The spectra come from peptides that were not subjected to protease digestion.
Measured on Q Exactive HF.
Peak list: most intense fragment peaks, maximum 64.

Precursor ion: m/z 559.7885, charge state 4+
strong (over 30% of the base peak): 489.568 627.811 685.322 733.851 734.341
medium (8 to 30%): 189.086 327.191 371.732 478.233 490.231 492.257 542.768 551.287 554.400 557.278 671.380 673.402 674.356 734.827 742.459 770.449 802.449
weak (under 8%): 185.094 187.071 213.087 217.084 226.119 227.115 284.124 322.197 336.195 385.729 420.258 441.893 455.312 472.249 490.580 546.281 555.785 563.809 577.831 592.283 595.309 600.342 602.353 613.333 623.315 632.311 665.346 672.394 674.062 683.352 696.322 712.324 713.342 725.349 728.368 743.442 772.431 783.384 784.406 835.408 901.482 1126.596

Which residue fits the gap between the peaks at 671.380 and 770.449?
The peaks are 99.069 apart, matching valine (V) with residue mass 99.068.

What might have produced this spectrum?
SEVRKAVPDAVESRYSRTEG
Probability: 99%

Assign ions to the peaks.
y(2)-H2O = 187.071, a(2) = 189.086, int. PD = 213.087, b(2) = 217.084, int. PDA = 284.124, b(6)-H2O²⁺ = 327.191, b(6)²⁺ = 336.195, b(7)²⁺ = 385.729, b(4) = 472.249, y(8)²⁺ = 478.233, y(13)³⁺ = 489.568, y(10)²⁺ = 592.283, b(5) = 600.342, y(11)²⁺ = 627.811, b(6) = 671.380, y(12)²⁺ = 685.322, y(6) = 712.324, y(13)²⁺ = 733.851, a(7) = 742.459, b(7) = 770.449, y(14)²⁺ = 783.384

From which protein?
Platelet endothelial cell adhesion molecule (PECAM1, P16284), residues 714 to 733.